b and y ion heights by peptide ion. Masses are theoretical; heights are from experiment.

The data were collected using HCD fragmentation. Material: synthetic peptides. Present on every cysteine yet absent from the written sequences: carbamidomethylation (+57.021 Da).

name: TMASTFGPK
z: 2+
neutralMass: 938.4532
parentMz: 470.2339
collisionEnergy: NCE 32
mass_to_charge: [147.113, 233.095, 244.166, 301.187, 304.133, 448.255, 549.303, 636.335, 707.372, 838.413]
I: [29, 22, 18, 12, 3, 9, 8, 23, 100, 8]
ann: ["y1", "b2", "y2", "y3", "b3", "y4", "y5", "y6", "y7", "y8"]

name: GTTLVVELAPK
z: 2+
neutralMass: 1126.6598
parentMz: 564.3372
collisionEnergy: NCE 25
mass_to_charge: [147.113, 159.076, 244.166, 260.124, 315.203, 328.703, 373.208, 378.237, 428.287, 434.779, 472.277, 485.303, 535.826, 557.329, 571.345, 656.398, 700.388, 755.466, 813.472, 868.550, 884.509, 969.598, 981.562]
I: [3, 8, 46, 16, 24, 1, 25, 4, 11, 4, 18, 11, 1, 26, 3, 100, 2, 100, 3, 25, 3, 12, 1]
ann: ["y1", "b2", "y2", "b3", "y3", "y6++", "b4", "y7++", "y4", "y8++", "b5", "y9++", "y10++", "y5", "b6", "y6", "b7", "y7", "b8", "y8", "b9", "y9", "b10"]

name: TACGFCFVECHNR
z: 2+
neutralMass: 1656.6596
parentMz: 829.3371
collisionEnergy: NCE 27
mass_to_charge: [173.092, 175.119, 289.162, 333.123, 390.144, 426.221, 537.213, 561.234, 586.251, 634.769, 663.279, 697.243, 715.294, 743.295, 778.813, 814.362, 844.312, 943.380, 961.431, 1121.462, 1268.530, 1325.551, 1369.512, 1483.555, 1485.582]
I: [7, 3, 13, 7, 7, 8, 4, 5, 22, 9, 16, 3, 39, 100, 12, 29, 3, 7, 37, 52, 10, 35, 2, 2, 10]
ann: ["b2", "y1", "y2", "b3", "b4", "y3", "b5", "y8++", "y4", "y9++", "y10++", "b6", "y5", "y11++", "y12++", "y6", "b7", "b8", "y7", "y8", "y9", "y10", "b11", "b12", "y11"]

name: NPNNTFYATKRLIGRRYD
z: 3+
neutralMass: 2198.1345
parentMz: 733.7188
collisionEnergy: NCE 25
mass_to_charge: [134.045, 212.103, 326.146, 440.189, 756.426, 829.960, 880.484, 937.505, 994.527]
I: [16, 38, 21, 18, 28, 42, 76, 100, 90]
ann: ["y1", "b2", "b3", "b4", "y12++", "y13++", "y14++", "y15++", "y16++"]

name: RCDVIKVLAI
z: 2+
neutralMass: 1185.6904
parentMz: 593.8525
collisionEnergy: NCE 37
mass_to_charge: [132.102, 203.139, 316.223, 386.710, 432.166, 436.245, 492.787, 528.305, 531.234, 543.386, 644.318, 772.413, 871.482, 984.566]
I: [19, 14, 3, 2, 32, 39, 11, 2, 41, 2, 100, 62, 14, 3]
ann: ["y1", "y2", "y3", "b6++", "b3", "b7++", "b8++", "b9++", "b4", "y5", "b5", "b6", "b7", "b8"]

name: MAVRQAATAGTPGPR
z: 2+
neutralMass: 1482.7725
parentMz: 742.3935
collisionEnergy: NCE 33
mass_to_charge: [175.119, 203.085, 272.172, 302.153, 426.246, 458.254, 584.315, 586.313, 655.352, 756.400, 827.437, 898.474, 900.472, 957.493, 1026.533, 1058.541, 1212.615]
I: [24, 47, 17, 15, 55, 43, 14, 14, 20, 40, 45, 58, 15, 18, 94, 100, 15]
ann: ["y1", "b2", "y2", "b3", "y4", "b4", "y6", "b5", "y7", "y8", "y9", "y10", "b9", "b10", "y11", "b11", "b13"]

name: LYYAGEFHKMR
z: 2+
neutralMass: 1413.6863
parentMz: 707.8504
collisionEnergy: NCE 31
mass_to_charge: [175.119, 277.155, 306.159, 434.254, 440.218, 452.727, 488.245, 569.777, 571.313, 651.308, 718.382, 847.424, 904.446, 975.483, 1138.546, 1301.609]
I: [22, 81, 14, 16, 22, 16, 33, 69, 21, 31, 32, 12, 94, 95, 100, 6]
ann: ["y1", "b2", "y2", "y3", "b3", "y7++", "y8++", "y9++", "y4", "y10++", "y5", "y6", "y7", "y8", "y9", "y10"]

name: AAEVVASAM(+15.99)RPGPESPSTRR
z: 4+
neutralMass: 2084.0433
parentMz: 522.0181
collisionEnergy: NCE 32
mass_to_charge: [143.081, 175.119, 272.124, 308.680, 352.196, 371.193, 413.890, 465.244, 470.261, 486.581, 493.754, 515.591, 539.271, 542.281, 572.293, 605.316, 616.353, 620.331, 648.330, 672.009, 729.368, 772.884, 808.402, 857.936]
I: [48, 10, 40, 5, 32, 15, 2, 4, 3, 9, 1, 42, 94, 9, 100, 42, 2, 3, 27, 4, 4, 12, 21, 6]
ann: ["b2", "y1", "b3", "y5++", "y6++", "b4", "y11+++", "y8++", "b5", "y13+++", "y9++", "y14+++", "y15+++", "y10++", "y16+++", "y17+++", "y5", "y11++", "y18+++", "y19+++", "y13++", "y14++", "y15++", "y16++"]